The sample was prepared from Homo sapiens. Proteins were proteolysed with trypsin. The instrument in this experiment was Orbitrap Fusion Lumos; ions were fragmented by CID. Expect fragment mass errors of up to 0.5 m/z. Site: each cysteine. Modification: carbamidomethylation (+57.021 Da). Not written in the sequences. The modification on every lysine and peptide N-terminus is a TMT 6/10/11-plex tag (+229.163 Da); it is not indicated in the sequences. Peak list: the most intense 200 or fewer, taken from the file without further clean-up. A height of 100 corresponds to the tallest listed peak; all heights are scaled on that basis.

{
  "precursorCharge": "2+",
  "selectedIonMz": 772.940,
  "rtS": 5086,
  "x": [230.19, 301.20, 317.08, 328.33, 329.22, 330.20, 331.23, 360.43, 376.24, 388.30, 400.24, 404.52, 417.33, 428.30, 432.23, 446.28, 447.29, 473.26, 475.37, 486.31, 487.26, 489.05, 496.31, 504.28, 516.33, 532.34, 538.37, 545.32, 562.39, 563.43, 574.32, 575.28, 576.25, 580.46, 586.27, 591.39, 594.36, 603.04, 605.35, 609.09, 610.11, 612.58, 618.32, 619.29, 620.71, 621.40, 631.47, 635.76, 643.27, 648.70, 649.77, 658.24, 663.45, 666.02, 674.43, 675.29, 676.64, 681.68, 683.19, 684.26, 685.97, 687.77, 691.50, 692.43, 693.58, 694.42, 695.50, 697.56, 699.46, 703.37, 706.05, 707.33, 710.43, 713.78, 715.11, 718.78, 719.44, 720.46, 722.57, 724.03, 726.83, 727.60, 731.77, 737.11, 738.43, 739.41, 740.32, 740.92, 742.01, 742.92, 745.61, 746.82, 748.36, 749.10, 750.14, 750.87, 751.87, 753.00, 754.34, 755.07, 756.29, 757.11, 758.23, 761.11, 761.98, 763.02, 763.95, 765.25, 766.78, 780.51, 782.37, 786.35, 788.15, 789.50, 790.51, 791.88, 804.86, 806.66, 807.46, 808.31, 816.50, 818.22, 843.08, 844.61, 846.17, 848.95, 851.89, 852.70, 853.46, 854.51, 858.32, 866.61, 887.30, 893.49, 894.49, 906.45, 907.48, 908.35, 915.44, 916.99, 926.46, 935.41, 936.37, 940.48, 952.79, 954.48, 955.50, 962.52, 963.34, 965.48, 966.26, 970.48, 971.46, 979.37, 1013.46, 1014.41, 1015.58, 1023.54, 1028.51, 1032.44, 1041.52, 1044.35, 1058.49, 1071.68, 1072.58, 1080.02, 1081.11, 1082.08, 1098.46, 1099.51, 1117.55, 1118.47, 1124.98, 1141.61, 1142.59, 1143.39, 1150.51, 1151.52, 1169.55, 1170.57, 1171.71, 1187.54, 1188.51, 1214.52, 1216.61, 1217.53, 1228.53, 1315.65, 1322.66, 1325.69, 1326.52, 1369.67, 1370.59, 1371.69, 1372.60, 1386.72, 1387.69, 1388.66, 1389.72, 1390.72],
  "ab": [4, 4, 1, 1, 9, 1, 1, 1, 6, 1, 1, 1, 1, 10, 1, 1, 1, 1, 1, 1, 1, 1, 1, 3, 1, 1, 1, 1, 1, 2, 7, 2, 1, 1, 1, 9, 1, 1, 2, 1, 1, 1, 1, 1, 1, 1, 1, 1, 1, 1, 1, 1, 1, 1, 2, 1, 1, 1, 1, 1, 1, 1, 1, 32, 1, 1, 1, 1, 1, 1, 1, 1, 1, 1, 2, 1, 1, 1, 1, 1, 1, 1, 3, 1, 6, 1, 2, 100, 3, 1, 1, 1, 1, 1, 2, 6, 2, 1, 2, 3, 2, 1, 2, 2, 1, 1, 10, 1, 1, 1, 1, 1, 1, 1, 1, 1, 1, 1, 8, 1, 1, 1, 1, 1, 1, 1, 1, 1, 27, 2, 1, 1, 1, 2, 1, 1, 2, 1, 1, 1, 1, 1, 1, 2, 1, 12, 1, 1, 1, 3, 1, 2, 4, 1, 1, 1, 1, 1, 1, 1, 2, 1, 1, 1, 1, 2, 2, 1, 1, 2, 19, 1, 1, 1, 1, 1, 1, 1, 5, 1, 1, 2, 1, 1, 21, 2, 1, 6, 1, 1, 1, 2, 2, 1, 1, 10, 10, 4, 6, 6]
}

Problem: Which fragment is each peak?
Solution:
| m/z | ion |
|---|---|
| 376.24 | y1 +K |
| 504.28 | y2 +Q |
| 605.35 | y3 +T |
| 692.43 | y4 +S |
| 807.46 | y5 +D |
| 954.48 | y6 +F |
| 1117.55 | y7 +Y |
| 1216.61 | y8 +V |
| 329.22 | b1 +V |
| 428.30 | b2 +V |
| 591.39 | b3 +Y |
| 738.43 | b4 +F |
| 853.46 | b5 +D |
| 1041.52 | b7 +ST |
| 1169.55 | b8 +Q |
| 574.32 | b3-NH3 |
| 301.20 | a1 |
| 763.95 | prec-H2O²⁺ |
| 575.28 | b3-NH3+i |
| 693.58 | y4+i |
| 739.41 | b4+i |
| 808.31 | y5+i |
| 854.51 | b5+i |
| 955.50 | y6+i |
| 1118.47 | y7+i |
| 1170.57 | b8+i |
| 1217.53 | y8+i |

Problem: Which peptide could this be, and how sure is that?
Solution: VVYFDSTQK
ID confidence: firm
Could also be: none found

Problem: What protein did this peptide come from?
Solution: Alpha- and gamma-adaptin-binding protein p34 (AAGAB, Q6PD74), residues 81 to 89.

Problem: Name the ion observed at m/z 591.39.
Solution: At m/z 591.39 the ion is b3, which denotes the first 3 residues (VVY), charge 1+.

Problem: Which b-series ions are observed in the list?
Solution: b1, b2, b3, b4, b5, b7 and b8.

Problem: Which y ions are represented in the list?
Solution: y1, y2, y3, y4, y5, y6, y7 and y8.